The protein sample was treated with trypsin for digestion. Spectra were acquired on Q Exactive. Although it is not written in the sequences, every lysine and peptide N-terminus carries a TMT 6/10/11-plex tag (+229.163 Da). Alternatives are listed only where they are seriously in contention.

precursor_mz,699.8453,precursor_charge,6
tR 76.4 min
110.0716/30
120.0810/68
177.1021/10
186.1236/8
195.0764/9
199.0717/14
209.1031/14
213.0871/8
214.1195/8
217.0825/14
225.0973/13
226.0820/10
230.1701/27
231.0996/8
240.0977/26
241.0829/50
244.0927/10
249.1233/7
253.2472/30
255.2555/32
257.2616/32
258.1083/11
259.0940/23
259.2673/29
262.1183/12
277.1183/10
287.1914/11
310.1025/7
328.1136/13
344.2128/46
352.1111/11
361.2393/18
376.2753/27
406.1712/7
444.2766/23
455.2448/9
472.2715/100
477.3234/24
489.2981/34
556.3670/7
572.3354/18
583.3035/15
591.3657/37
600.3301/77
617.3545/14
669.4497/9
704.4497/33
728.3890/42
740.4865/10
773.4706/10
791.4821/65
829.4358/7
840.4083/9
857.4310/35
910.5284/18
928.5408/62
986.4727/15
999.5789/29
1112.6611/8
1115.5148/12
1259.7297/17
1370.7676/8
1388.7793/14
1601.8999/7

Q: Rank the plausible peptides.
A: GGQQQEEESEEQNEGNSVLSGFNVEFLAHSLNTK (0.99)

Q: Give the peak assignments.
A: {"b3": 472.2715, "b4": 600.3301, "imm. F": 120.0810, "y5": 791.4821, "y6": 928.5408, "internal-EE-H2O": 241.0829, "b2": 344.2128, "b5": 728.3890, "y3": 591.3657, "b6": 857.4310, "y4": 704.4497, "imm. H": 110.0716, "y7": 999.5789, "tag ion": 230.1701, "y1": 376.2753, "internal-QE-H2O": 240.0977, "y2": 477.3234, "a3": 444.2766, "internal-EE": 259.0940, "y6-H2O": 910.5284, "a4": 572.3354, "y9": 1259.7297, "b4-NH3": 583.3035, "b7": 986.4727, "internal-AH": 209.1031, "internal-ES": 217.0825, "internal-ES-H2O": 199.0717, "y10": 1388.7793, "internal-HS": 225.0973, "b8": 1115.5148, "internal-FN": 262.1183, "internal-QE": 258.1083, "b1": 287.1914, "internal-EF": 277.1183, "internal-NE-H2O": 226.0820, "internal-NE": 244.0927, "y5-H2O": 773.4706, "b6-NH3": 840.4083, "b3-NH3": 455.2448, "y10-H2O": 1370.7676, "internal-NV": 214.1195, "internal-NV-CO": 186.1236, "y8": 1112.6611, "internal-EE-CO": 231.0996, "internal-EF-CO": 249.1233, "internal-SGFN": 406.1712, "a6": 829.4358}

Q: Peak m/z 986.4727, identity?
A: You are looking at b7 at m/z 986.4727, which corresponds to the first 7 residues (GGQQQEE), charge 1+.

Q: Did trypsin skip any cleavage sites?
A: Zero.